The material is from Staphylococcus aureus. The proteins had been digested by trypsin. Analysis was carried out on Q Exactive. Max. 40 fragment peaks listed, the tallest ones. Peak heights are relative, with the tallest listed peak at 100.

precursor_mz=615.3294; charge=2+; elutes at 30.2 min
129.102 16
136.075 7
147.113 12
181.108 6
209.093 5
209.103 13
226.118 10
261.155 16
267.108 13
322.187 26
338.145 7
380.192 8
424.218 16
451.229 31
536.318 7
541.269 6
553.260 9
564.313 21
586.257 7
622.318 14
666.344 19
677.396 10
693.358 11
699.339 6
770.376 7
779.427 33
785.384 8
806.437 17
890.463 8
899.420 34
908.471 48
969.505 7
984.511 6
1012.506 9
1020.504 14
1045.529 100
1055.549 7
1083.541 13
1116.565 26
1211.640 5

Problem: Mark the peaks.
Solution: y1+ +K at 147.113; y2+ +N at 261.155; y3+ +Y at 424.218; y4+ +E at 553.260; y5+ +L at 666.344; y6+ +I at 779.427; y7+ +E at 908.471; y8+ +H at 1045.529; y9+ +A at 1116.565; b3+ +IAH at 322.187; b4+ +E at 451.229; b5+ +I at 564.313; b6+ +L at 677.396; b7+ +E at 806.437; b8+ +Y at 969.505; b9+ +N at 1083.541; y1-H2O+ at 129.102; y7-H2O+ at 890.463; a5+ at 536.318; a9+ at 1055.549; internal-AH-CO at 181.108; internal-AH at 209.103; internal-HE at 267.108; internal-AHE at 338.145; internal-HEI at 380.192; imm(Y) at 136.075

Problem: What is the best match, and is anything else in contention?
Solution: IAHEILEYNK
Assignment confidence: high, 99%

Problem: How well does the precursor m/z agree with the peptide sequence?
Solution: The calculated m/z is 615.3299, so the error is -0.8 ppm.

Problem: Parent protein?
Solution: Bifunctional protein PyrR (pyrR, P65943), residues 19 to 28.

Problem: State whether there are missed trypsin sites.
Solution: No site was missed.